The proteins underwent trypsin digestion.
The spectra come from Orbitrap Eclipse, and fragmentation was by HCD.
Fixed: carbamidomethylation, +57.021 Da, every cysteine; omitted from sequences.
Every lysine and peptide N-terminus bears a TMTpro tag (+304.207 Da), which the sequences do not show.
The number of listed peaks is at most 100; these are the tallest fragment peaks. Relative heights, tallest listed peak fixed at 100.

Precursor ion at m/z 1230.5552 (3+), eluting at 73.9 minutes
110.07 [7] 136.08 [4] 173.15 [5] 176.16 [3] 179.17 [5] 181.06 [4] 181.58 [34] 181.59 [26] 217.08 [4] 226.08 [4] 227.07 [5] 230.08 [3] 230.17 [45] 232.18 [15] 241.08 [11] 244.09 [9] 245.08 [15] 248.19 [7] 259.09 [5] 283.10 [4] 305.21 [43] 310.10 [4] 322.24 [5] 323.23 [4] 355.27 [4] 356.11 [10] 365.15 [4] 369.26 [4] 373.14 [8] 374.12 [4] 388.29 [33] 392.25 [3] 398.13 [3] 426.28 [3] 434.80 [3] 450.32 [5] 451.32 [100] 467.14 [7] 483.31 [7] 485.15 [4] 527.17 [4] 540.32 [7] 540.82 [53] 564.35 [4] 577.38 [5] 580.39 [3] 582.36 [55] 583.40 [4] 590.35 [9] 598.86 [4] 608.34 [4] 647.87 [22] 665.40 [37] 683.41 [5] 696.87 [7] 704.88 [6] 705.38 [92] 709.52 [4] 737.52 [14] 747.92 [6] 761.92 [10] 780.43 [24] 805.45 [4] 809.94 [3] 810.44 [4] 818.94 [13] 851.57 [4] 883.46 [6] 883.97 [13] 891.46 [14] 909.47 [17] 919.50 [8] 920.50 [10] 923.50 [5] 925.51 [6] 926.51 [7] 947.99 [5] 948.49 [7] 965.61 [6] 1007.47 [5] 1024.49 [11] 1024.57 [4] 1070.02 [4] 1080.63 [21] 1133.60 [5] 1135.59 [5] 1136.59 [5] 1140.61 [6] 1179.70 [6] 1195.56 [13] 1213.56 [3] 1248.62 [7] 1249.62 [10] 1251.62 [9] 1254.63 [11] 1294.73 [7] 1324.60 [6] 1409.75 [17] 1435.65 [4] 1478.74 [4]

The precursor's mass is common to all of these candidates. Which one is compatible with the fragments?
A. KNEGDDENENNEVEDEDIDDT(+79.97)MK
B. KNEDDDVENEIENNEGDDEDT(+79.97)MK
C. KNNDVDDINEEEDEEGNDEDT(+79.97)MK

Select C (KNNDVDDINEEEDEEGNDEDT(+79.97)MK). Compare the matched b and y ions: 6 for A, 6 for B and 21 for C.

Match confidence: secure, 99%
Fragment matches: {"217.08": "internal-ED-CO", "226.08": "internal-NE-H2O", "227.07": "internal-ED-H2O", "230.08": "internal-ND", "241.08": "internal-EE-H2O", "244.09": "internal-NE", "245.08": "internal-ED", "259.09": "internal-EE", "305.21": "whole tag", "356.11": "internal-EED-H2O", "369.26": "b1(2+)", "373.14": "internal-NEE", "374.12": "internal-EED", "426.28": "b2(2+)", "451.32": "y1", "483.31": "b3(2+)", "540.82": "b4(2+)", "564.35": "y2-H2O", "582.36": "y2", "590.35": "b5(2+)", "647.87": "b6(2+)", "665.40": "y3-H3PO4", "696.87": "b7-NH3(2+)", "705.38": "b7(2+)", "709.52": "a1", "737.52": "b1", "761.92": "b8(2+)", "780.43": "y4-H3PO4", "809.94": "b9-H2O(2+)", "810.44": "b9-NH3(2+)", "818.94": "b9(2+)", "851.57": "b2", "883.46": "b10(2+)", "883.97": "b10(2+) iso1", "909.47": "y5-H3PO4", "947.99": "b11(2+)", "948.49": "b11(2+) iso1", "965.61": "b3", "1024.49": "y6-H3PO4", "1070.02": "b13(2+)", "1080.63": "b4", "1179.70": "b5", "1195.56": "y8-H3PO4", "1294.73": "b6", "1324.60": "y9-H3PO4", "1409.75": "b7"}